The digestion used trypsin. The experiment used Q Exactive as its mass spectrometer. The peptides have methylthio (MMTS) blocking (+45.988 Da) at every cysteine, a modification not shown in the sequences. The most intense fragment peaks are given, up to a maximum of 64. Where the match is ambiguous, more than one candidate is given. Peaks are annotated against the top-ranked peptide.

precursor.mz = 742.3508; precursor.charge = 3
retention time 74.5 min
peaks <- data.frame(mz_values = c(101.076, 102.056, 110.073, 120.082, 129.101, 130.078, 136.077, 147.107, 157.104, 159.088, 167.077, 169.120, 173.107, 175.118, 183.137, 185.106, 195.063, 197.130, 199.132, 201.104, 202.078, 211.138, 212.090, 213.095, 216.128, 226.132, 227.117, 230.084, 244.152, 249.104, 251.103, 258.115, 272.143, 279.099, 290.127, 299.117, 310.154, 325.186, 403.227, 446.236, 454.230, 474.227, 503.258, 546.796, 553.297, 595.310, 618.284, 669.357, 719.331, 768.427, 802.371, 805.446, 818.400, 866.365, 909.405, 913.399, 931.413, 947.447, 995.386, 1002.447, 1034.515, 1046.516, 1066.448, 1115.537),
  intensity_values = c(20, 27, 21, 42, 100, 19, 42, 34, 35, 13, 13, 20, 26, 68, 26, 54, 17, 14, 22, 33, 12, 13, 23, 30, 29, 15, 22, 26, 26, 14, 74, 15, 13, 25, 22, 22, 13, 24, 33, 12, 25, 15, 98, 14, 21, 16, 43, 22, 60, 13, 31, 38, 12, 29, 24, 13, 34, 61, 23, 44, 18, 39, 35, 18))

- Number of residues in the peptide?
  The peptide has 20 residues.

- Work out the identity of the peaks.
  102.056	imm E
136.077	imm Y
175.118	y1
251.103	a2
279.099	b2
325.186	int PVQ
446.236	y4
454.230	int PVQE
474.227	b8 2+
503.258	y5
553.297	int PVQEV
618.284	y6
719.331	y7
802.371	y8-CH4SO
818.400	b7
866.365	y8
931.413	y9-CH4SO
947.447	b8
1002.447	y10-CH4SO
1046.516	b9
1066.448	y10
1115.537	y11-CH4SO

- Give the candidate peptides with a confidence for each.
  DYSKPVQEVIAEM(ox)TDGGVDR
Chance of being right: 99%
Runners-up: none close

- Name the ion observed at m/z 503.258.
  The peak at m/z 503.258 is assigned to y5, which represents the last 5 residues (GGVDR), charge 1+.

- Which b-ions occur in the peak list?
  b2, b7, b8 and b9.

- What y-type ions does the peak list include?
  y1, y4, y5, y6, y7, y8 and y10.